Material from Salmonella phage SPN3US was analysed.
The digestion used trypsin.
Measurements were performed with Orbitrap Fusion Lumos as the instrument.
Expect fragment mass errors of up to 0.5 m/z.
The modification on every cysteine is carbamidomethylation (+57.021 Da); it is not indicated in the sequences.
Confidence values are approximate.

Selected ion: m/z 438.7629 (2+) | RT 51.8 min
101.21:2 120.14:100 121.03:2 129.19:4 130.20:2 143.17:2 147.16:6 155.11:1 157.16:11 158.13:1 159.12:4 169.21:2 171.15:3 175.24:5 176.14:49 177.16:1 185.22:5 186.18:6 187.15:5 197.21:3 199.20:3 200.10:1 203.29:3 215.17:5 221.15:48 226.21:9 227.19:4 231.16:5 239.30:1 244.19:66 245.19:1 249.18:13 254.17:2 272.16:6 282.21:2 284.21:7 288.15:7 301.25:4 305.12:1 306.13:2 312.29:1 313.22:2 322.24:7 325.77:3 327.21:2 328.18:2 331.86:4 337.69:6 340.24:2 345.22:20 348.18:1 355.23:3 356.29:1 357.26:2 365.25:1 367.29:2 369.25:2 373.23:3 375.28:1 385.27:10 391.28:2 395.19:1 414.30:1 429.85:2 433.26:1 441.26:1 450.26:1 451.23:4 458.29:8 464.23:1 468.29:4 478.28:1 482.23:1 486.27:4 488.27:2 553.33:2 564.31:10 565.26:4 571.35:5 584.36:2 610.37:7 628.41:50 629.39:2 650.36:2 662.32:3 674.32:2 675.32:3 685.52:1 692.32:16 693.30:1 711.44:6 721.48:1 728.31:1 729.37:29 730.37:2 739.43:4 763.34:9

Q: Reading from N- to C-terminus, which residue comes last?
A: Lysine [K].

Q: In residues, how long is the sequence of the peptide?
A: 8 residues in total.

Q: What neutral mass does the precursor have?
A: 875.511 Da, from (m/z − 1.00728) × 2.

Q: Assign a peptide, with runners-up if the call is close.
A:
* FTGLLTPK - high, 99%

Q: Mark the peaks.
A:
244.19,y(2)
628.41,y(6)
221.15,a(2)
729.37,y(7)
345.22,y(3)
249.18,b(2)
226.21,y(2)-H2O
458.29,y(4)
288.15,b(3)-H2O
610.37,y(6)-H2O
147.16,y(1)
711.44,y(7)-H2O
231.16,b(2)-H2O
571.35,y(5)
129.19,y(1)-H2O
629.39,y(6) M+1
391.28,a(4)
306.13,b(3)

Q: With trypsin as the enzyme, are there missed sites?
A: None.

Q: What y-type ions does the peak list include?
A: y1, y2, y3, y4, y5, y6 and y7.

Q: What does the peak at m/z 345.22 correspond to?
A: The peak at m/z 345.22 belongs to y(3), i.e. the last 3 residues (TPK), charge 1+.